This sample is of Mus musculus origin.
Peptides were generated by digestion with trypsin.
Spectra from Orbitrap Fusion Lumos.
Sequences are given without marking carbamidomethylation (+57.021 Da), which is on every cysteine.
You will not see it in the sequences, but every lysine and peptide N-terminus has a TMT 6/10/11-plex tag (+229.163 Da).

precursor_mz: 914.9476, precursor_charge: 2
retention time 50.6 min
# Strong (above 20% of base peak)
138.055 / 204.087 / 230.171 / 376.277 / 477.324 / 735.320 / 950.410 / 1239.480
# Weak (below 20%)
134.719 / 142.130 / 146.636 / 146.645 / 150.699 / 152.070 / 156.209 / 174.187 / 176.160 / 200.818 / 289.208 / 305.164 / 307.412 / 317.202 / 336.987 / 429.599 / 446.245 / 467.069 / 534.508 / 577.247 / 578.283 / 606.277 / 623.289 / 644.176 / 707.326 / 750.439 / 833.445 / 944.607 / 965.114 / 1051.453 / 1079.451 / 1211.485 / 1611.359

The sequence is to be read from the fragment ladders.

Precursor neutral mass is 1827.881 Da (m/z 914.9476, charge state 2+).

Take water plus a proton (19.018) as the start and read the y series from the C-terminus:
y1 376.277: +357.259 = K(+229.16)
y2 477.324: +101.047 = T
y4 750.439: +273.115 = a gap (could be C(+57.02) + L/I, or S + W, in either order)
What is left from the last y ion to MH+: 1078.45 = a gap, left open

b series read N-terminus first; origin at a proton (1.007):
b1 317.202: +316.195 = S with the terminal +229.16
b2 446.245: +129.043 = E
b3 606.277: +160.032 = C(+57.02)
b4 735.320: +129.043 = E
b6 950.410: +215.090 = a gap (could be N + T, or Q + S, in either order)
b7 1079.451: +129.041 = E
b8 1239.480: +160.029 = C(+57.02)
Mass difference, last b ion to MH+ minus H2O: 571.40 = a gap, left open

Joining the ladders at b 1239.480 and y 477.324: 113.09 = L/I

Reading, N- to C-terminus: SECE[215.090 Da]ECLTK (unresolved stretches are given as masses). L stands for leucine or isoleucine, which have the same mass.

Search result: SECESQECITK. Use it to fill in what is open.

SQ accounts for the 215.090 gap (calc. 215.091).
Whole peptide: calculated 1827.875 Da, measured 1827.881.

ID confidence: 0.99
Fragment assignments:
m/z 230.17: tag ion
m/z 289.21: a(1)
m/z 317.20: b(1)
m/z 376.28: y(1)
m/z 446.25: b(2)
m/z 477.32: y(2)
m/z 578.28: a(3)
m/z 606.28: b(3)
m/z 707.33: a(4)
m/z 735.32: b(4)
m/z 750.44: y(4)
m/z 950.41: b(6)
m/z 1051.45: a(7)
m/z 1079.45: b(7)
m/z 1211.49: a(8)
m/z 1239.48: b(8)